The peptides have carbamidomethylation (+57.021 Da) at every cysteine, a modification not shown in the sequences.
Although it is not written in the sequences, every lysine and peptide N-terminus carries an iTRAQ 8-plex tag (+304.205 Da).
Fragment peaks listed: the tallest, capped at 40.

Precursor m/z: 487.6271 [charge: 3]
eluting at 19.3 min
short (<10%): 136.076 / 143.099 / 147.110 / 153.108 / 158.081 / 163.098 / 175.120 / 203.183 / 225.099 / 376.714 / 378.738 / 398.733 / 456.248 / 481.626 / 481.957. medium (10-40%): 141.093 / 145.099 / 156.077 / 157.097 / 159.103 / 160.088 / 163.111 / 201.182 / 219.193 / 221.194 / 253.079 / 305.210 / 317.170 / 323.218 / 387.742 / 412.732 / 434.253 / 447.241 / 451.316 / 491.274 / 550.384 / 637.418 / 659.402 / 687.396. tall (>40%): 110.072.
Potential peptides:
* EGPVHSVK (prob. 99%)
Elemental formula: C51[13C]14H109N17[15N]2O18
Calculated monoisotopic mass: 1459.8608 Da
Precursor mass error: -0.9 ppm
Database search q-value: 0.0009
Protein's organism: Penaeus vannamei
Fragment annotation:
imm(H) 110.07
b4 687.40
y1 451.32
b2 491.27
y3 637.42
a4 659.40
b1 434.25
y2 550.38
b5(2+) 412.73
b6-H2O(2+) 447.24
y4(2+) 387.74
cleaved tag 305.21
y4-H2O(2+) 378.74
parent-H2O(3+) iso1 481.96
internal HS 225.10
parent-H2O(3+) 481.63
b6(2+) 456.25

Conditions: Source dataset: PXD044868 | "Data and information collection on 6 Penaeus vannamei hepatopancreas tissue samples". organism=Penaeus vannamei. Conditions of this sample: material: hepatopancreas; treatment: white spot syndrome virus infection; time: 12 h post infection. Protein cleavage by trypsin. Tandem mass spectra were obtained on Q Exactive HF.